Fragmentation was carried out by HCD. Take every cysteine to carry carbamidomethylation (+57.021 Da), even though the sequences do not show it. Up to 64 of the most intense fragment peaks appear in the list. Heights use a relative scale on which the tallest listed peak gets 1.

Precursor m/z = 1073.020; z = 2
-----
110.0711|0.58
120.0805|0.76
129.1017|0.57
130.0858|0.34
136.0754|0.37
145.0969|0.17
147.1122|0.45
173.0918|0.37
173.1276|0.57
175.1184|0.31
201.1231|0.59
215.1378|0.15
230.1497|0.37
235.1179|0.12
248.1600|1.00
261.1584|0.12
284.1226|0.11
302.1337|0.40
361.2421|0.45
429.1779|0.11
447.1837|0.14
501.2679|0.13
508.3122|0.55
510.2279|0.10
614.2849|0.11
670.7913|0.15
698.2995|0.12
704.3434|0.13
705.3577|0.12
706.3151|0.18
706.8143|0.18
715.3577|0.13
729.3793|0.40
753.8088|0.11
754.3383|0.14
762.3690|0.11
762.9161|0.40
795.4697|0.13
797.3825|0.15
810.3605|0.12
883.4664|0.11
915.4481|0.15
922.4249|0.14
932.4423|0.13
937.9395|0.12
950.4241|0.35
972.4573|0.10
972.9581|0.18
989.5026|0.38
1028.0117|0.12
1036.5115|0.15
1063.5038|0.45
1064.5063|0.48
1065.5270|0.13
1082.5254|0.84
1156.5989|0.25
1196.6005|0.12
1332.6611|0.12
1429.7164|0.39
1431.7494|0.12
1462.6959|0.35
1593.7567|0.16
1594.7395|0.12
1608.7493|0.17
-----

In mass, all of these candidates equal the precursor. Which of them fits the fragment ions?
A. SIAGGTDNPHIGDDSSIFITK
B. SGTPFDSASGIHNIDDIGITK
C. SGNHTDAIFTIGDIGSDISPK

Answer: A (SIAGGTDNPHIGDDSSIFITK). b and y ions with a match: 13 for A, 3 for B and 1 for C.

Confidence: very high
Fragment annotation:
| m/z | ion |
|---|---|
| 110.0711 | Imm-H |
| 120.0805 | Imm-F |
| 129.1017 | y_1-H2O |
| 130.0858 | y_1-NH3 |
| 147.1122 | y_1 |
| 173.1276 | a_2 |
| 201.1231 | b_2 |
| 215.1378 | int. IT |
| 230.1497 | y_2-H2O |
| 235.1179 | int. PH |
| 248.1600 | y_2 |
| 261.1584 | int. IF |
| 361.2421 | y_3 |
| 508.3122 | y_4 |
| 698.2995 | b_8-H2O |
| 715.3577 | y_13²⁺ |
| 753.8088 | b_16-H2O²⁺ |
| 795.4697 | y_7 |
| 810.3605 | b_17-H2O²⁺ |
| 922.4249 | a_10 |
| 950.4241 | b_10 |
| 972.9581 | y_19²⁺ |
| 1063.5038 | b_11 |
| 1064.5063 | p-NH3²⁺ |
| 1065.5270 | y_10-NH3 |
| 1082.5254 | y_10 |
| 1332.6611 | y_12 |
| 1429.7164 | y_13 |